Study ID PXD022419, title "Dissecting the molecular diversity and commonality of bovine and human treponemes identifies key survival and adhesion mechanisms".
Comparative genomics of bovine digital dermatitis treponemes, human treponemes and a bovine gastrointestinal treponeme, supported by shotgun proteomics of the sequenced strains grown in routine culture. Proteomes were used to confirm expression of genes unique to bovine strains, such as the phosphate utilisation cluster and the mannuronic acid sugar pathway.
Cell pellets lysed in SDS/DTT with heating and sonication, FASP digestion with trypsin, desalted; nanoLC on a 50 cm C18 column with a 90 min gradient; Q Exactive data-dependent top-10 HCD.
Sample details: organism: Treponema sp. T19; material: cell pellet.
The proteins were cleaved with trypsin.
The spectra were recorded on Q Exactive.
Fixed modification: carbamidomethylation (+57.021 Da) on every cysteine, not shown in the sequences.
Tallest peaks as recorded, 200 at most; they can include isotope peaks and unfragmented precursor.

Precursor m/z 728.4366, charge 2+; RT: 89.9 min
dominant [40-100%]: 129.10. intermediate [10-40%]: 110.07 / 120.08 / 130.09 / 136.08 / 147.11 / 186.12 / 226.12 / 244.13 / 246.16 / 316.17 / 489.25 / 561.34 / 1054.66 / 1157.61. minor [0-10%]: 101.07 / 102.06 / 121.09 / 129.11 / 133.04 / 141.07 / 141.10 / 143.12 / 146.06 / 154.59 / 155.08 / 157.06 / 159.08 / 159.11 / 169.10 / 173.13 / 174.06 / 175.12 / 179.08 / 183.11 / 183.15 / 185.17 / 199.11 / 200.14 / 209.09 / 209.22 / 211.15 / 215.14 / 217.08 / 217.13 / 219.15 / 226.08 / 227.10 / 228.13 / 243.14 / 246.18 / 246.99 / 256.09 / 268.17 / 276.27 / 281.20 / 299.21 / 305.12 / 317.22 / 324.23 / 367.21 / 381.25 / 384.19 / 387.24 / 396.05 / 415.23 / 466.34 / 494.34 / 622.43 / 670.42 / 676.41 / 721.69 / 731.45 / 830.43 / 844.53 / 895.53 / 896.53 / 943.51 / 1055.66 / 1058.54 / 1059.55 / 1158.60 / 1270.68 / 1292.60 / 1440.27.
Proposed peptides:
1) GTDKPLLGLPFAVK (confidence 0.99)
Monoisotopic mass: 1454.8497 Da
Precursor error: +6.1 ppm
Share of listed intensity explained: 50%
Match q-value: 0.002
Peaks accounted for:
129.10	y1-H2O
561.34	y5
316.17	int. PFA
1054.66	y10
120.08	imm(F)
147.11	y1
130.09	y1-NH3
141.07	b2-H2O
246.18	y2
381.25	int. PLLG
415.23	int. GLPF
895.53	b9
317.22	y3
256.09	b3-H2O
844.53	y8
494.34	int. PLLGL
731.45	y7
299.21	y3-H2O
159.08	b2
268.17	int. GLP
384.19	b4-H2O
1055.66	y10 isotope
324.23	int. PLL
121.09	imm(F) isotope